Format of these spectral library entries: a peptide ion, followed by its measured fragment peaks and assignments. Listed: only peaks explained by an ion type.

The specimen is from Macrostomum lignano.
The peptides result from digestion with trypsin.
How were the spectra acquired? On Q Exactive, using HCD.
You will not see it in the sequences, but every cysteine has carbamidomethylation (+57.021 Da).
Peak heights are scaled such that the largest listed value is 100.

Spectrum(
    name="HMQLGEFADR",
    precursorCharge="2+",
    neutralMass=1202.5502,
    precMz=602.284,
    ms2=[(101.072,3,"Imm-Q"),(104.053,3,"Imm-M"),(110.072,100,"Imm-H"),(120.081,11,"Imm-F"),(158.092,4,"y1-17"),(175.119,37,"y1"),(241.112,10,"a2"),(269.107,40,"b2"),(379.155,24,"b3-18"),(508.253,9,"y4"),(694.317,14,"y6"),(807.401,20,"y7"),(917.443,3,"y8-18"),(918.430,9,"y8-17"),(935.458,32,"y8"),(1066.500,36,"y9")]
)
Est. probability: 99%

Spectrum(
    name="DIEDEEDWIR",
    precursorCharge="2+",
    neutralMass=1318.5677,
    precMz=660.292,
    ms2=[(102.056,6,"Imm-E"),(158.093,2,"y1-17"),(159.092,6,"Imm-W"),(175.119,19,"y1"),(201.124,100,"a2"),(215.139,2,"IE-28 internal"),(217.082,3,"ED-28 internal"),(227.067,4,"ED-18 internal"),(229.118,16,"b2"),(243.134,2,"IE internal"),(245.077,4,"ED internal"),(271.177,2,"y2-17"),(288.203,6,"y2"),(302.115,1,"DW internal"),(356.109,3,"EDE-18 internal"),(358.160,2,"b3"),(374.121,2,"EDE internal"),(474.283,16,"y3"),(589.311,8,"y4"),(718.353,9,"y5"),(829.384,2,"y6-18"),(847.397,13,"y6"),(962.422,17,"y7"),(1073.457,6,"y8-18"),(1091.466,24,"y8")]
)
Est. probability: 99%

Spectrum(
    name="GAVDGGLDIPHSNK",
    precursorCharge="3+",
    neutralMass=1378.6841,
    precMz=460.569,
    ms2=[(101.072,39,"a2"),(110.072,45,"Imm-H"),(129.066,22,"b2"),(129.103,65,"y1-18"),(130.086,23,"y1-17"),(147.113,51,"y1"),(200.142,7,"a3"),(228.134,8,"b3"),(230.077,33,"DGG internal"),(286.140,14,"AVD internal"),(291.653,5,"y5^2"),(322.151,5,"PHS internal"),(343.162,27,"b4"),(348.188,23,"y3"),(485.247,18,"y4"),(564.288,14,"y5-18"),(565.273,6,"y5-17"),(582.300,100,"y5"),(695.384,14,"y6"),(810.412,27,"y7")]
)
Est. probability: 99%